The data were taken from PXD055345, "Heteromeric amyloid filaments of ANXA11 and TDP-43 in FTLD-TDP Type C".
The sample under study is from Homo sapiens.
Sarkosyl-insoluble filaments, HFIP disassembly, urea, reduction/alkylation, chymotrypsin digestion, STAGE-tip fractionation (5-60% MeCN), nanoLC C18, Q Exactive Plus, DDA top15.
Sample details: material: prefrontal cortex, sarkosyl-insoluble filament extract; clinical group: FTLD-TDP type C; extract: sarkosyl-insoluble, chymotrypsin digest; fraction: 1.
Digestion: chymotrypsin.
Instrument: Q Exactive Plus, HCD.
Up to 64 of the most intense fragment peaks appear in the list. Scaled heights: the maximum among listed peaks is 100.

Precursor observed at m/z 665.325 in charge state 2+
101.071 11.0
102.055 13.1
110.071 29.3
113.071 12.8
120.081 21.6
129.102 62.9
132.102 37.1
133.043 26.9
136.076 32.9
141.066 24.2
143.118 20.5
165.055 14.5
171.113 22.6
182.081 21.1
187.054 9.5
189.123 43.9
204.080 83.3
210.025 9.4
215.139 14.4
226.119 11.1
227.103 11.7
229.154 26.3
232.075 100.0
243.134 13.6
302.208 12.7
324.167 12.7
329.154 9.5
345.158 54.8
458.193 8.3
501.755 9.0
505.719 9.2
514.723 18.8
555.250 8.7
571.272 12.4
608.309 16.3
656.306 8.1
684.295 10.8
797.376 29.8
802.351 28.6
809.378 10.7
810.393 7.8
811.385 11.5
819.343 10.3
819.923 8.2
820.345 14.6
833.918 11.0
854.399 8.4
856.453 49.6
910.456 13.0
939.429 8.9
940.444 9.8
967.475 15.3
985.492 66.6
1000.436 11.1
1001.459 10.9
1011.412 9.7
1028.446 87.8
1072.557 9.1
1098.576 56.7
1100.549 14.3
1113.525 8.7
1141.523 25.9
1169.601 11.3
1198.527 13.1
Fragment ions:
132.102 → y1
189.123 → y2
302.208 → y3
856.453 → y8
985.492 → y9
1098.576 → y10
232.075 → b2
345.158 → b3
802.351 → b7
1028.446 → b9
514.723 → b9++
1141.523 → b10
571.272 → b10++
171.113 → y2-H2O
967.475 → y9-H2O
1011.412 → b9-NH3
505.719 → b9-H2O++
133.043 → a1
204.080 → a2
215.139 → internal LE-CO
227.103 → internal PE
243.134 → internal LE
329.154 → internal GRD
102.055 → immonium E
Best candidate: C[Carbamidomethyl]ALEGRDPELGL
Confidence: 0.99
Modifications: carbamidomethylation on C1 | Molecular formula: C55H92N16O20S | Theoretical neutral mass: 1328.6395 Da | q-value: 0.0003 | Taxon: Homo sapiens | Precursor neutral mass: 1328.635 Da | Residues whose order the peaks leave open: C1-A2, G5-D7, P8-E9